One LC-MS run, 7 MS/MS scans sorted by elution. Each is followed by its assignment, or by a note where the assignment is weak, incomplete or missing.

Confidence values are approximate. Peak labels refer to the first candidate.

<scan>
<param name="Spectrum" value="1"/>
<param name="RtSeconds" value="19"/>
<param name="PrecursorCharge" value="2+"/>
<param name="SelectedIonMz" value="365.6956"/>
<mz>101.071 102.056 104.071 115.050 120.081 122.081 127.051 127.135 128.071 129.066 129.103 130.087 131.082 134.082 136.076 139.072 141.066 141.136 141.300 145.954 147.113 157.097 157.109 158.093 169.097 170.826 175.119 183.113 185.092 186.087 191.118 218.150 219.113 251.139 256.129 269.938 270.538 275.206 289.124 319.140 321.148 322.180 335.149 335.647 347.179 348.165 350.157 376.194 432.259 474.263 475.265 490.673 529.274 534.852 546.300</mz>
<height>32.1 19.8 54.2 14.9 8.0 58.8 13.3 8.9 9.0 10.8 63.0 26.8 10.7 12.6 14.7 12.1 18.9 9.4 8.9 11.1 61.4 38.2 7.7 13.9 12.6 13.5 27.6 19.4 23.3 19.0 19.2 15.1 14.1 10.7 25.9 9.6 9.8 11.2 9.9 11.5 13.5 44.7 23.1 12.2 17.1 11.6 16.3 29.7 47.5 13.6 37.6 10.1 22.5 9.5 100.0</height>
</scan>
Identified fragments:
  546.300 y5
  322.180 y6²⁺
  157.097 a2
  475.265 y4
  376.194 y3
  175.119 y1
  256.129 b3
  185.092 b2
  529.274 y5-NH3
  158.093 y1-NH3
  157.109 y1-H2O
Proposed peptides: {"SPAVSNR": "80%"}
Measured neutral mass: 729.377 Da

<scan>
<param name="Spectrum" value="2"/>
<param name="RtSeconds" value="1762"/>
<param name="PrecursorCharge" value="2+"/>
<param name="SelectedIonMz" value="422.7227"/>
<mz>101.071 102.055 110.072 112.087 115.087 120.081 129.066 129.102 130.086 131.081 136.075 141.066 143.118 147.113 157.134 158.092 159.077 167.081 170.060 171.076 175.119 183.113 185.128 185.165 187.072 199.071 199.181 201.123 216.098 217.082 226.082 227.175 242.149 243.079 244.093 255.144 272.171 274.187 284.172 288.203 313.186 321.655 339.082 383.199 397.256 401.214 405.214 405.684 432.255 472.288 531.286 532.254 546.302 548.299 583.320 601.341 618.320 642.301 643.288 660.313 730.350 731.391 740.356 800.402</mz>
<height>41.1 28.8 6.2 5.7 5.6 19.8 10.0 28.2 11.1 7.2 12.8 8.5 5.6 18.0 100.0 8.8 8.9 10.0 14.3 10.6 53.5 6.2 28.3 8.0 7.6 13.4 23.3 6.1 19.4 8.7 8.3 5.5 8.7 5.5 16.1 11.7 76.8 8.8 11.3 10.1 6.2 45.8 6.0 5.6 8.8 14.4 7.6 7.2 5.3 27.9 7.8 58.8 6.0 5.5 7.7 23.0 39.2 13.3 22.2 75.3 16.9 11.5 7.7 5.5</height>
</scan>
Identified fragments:
  157.134 a2
  272.171 y2
  660.313 y5
  532.254 y4
  175.119 y1
  321.655 y5-H2O²⁺
  101.071 imm Q
  102.055 imm E
  185.128 b2
  643.288 y5-NH3
  401.214 y3
  642.301 y5-H2O
  255.144 y2-NH3
  158.092 y1-NH3
  242.149 internal LQ
  313.186 b3
  112.087 imm R-NH3
  383.199 y3-H2O
Proposed peptides: {"ALQMEPR": "90%"}
Chemical formula: C35H61N11O11S | Calculated mass: 843.4273 Da | Bond coverage: 5 of 6 | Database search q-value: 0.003 | Measured neutral mass: 843.431 Da | Order not shown by the fragments: A1-L2

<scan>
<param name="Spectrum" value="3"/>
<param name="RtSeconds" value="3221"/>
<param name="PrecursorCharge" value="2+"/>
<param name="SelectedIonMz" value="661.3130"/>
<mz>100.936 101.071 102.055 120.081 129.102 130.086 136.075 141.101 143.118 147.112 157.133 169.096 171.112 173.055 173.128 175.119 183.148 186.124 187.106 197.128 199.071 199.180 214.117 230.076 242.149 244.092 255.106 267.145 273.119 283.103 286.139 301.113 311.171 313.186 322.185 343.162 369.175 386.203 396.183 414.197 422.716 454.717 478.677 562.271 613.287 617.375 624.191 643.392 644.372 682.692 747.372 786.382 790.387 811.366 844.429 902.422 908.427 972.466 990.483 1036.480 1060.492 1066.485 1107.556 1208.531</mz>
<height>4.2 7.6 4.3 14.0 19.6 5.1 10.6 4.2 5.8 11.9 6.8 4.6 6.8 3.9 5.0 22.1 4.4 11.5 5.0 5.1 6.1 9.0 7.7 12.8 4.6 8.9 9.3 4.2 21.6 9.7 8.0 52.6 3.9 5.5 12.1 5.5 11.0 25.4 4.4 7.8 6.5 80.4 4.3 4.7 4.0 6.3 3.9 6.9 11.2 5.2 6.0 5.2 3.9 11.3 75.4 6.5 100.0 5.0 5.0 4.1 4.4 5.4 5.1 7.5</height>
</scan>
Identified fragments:
  908.427 y8
  454.717 y8²⁺
  844.429 y8-CH4SO
  301.113 internal GDGA
  386.203 a5
  175.119 y1
  120.081 imm F
  230.076 internal GDG
  322.185 y2
  811.366 y7
  244.092 internal DGA
  286.139 b3
  414.197 b5
  1208.531 y12
  171.112 b2
  422.716 y8-CH4SO²⁺
  747.372 y7-CH4SO
  143.118 a2
  343.162 b4
  396.183 b5-H2O
  102.055 imm E
  1036.480 y10
Proposed peptides: {"IGDGAPGGM[Oxidation]VEFR": "95%"}
Chemical formula: C56H88N16O19S | Calculated mass: 1320.6132 Da | Bond coverage: 8 of 12 | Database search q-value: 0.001 | Protein: xanthine dehydrogenase (AXG93_1040s1020, A0A176VEQ9) | Protein positions: 562-574 | Measured neutral mass: 1320.611 Da | Order not shown by the fragments: G7-E11

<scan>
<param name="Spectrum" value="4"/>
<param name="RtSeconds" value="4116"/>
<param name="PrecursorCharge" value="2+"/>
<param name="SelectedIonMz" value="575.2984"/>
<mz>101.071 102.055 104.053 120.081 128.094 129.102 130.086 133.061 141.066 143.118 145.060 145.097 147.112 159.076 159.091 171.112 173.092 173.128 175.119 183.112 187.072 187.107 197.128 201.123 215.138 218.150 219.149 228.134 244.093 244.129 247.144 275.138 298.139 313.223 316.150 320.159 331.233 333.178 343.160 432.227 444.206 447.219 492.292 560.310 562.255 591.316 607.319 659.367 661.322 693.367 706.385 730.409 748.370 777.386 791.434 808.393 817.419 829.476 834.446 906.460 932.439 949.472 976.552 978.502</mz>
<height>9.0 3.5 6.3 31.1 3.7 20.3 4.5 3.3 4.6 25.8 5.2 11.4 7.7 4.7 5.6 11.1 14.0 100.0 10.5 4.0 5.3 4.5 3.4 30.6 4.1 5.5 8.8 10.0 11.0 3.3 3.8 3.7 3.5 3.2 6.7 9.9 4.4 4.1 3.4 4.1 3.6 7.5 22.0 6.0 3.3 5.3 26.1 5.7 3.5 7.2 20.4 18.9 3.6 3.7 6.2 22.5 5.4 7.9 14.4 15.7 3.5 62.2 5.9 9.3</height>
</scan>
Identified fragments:
  173.128 a2
  949.472 y8
  120.081 imm F
  201.123 b2
  607.319 y5
  492.292 y4
  706.385 y6
  834.446 y7
  244.093 internal DQ
  175.119 y1
  228.134 internal QV
  101.071 imm Q
  316.150 b3
  817.419 y7-NH3
  183.112 b2-H2O
  444.206 b4
  298.139 b3-H2O
  932.439 y8-NH3
  343.160 internal VDQ
Proposed peptides: {"TVDQVDGFLR": "98%"}
Chemical formula: C50H80N14O17 | Calculated mass: 1148.5826 Da | Bond coverage: 6 of 9 | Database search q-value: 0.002 | Measured neutral mass: 1148.582 Da | Order not shown by the fragments: T1-V2, G7-L9

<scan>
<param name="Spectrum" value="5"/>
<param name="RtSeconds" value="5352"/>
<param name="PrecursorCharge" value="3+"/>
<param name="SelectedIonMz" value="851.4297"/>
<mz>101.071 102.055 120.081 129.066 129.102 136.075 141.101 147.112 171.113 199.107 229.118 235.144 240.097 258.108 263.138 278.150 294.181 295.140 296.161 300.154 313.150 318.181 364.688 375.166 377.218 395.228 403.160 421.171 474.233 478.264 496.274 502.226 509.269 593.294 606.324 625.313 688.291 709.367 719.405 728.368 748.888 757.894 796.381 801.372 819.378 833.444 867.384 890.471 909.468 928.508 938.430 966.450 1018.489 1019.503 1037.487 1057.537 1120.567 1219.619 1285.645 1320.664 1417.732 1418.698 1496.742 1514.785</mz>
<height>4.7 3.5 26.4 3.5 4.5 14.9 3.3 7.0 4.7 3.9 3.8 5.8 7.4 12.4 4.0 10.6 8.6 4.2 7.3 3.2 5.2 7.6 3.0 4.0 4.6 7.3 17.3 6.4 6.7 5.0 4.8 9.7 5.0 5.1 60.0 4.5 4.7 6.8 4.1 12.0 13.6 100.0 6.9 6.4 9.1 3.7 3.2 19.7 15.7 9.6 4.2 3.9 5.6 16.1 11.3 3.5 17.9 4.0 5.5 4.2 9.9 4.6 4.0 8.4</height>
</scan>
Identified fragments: none made
Proposed peptides: unidentified
Measured neutral mass: 2551.267 Da

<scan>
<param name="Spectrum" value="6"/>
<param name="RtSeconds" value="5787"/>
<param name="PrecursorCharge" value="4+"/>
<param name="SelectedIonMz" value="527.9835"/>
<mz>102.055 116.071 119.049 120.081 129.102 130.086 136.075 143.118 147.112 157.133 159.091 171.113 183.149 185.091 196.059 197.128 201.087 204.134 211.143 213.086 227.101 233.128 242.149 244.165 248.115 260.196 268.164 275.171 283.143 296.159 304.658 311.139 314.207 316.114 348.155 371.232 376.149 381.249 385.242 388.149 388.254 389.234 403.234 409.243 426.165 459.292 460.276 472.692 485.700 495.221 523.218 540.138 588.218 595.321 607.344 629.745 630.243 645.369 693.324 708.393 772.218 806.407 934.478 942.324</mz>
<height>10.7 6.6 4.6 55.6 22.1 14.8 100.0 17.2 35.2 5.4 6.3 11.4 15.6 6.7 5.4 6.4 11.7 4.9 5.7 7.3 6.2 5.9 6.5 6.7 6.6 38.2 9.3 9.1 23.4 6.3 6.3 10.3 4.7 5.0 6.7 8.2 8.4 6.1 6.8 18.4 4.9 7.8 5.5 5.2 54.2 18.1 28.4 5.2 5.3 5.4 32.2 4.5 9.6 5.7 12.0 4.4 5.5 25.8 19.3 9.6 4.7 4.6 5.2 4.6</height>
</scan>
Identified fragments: none made
Proposed peptides: no reliable match
Measured neutral mass: 2107.905 Da

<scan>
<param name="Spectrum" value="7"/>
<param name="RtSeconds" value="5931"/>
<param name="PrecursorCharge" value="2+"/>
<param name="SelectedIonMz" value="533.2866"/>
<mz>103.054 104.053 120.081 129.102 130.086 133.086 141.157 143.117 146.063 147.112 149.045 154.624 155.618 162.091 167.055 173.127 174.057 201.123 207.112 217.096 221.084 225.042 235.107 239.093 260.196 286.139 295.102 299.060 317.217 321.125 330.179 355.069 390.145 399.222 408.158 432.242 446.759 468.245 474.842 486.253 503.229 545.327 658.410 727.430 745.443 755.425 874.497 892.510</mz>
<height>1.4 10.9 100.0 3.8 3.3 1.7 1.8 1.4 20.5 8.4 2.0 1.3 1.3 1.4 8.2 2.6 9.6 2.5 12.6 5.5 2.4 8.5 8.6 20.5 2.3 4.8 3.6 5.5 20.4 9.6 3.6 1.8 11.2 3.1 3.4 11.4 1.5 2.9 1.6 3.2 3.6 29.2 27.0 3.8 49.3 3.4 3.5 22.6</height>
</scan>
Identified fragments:
  120.081 imm F
  892.510 y8
  146.063 a1
  317.217 y3
  104.053 imm M
  174.057 b1
  147.112 y1
  129.102 y1-H2O
  874.497 y8-H2O
  130.086 y1-NH3
  173.127 internal LS-CO
  201.123 internal LS
  260.196 y2
  446.759 y8²⁺
Proposed peptides: {"[Acetyl]-MDLSIFGLK": "40%"}
Measured neutral mass: 1064.559 Da

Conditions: Sampled organism(s): Marchantia polymorpha. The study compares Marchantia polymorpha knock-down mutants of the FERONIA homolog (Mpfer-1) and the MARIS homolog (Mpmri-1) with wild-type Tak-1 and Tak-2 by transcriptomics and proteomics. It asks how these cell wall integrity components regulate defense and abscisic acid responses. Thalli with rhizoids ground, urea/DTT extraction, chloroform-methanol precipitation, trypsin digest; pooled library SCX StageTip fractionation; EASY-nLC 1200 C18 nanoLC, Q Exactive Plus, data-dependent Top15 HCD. Recorded for this sample: run type: fraction series; material: thallus with rhizoids; pooled conditions: Tak-1, Tak-2, Mpfer-1, Mpmri-1; extract: strong cation exchange fractionation; fraction: SCX fraction 6. Protease: trypsin. These are HCD spectra acquired on Q Exactive Plus.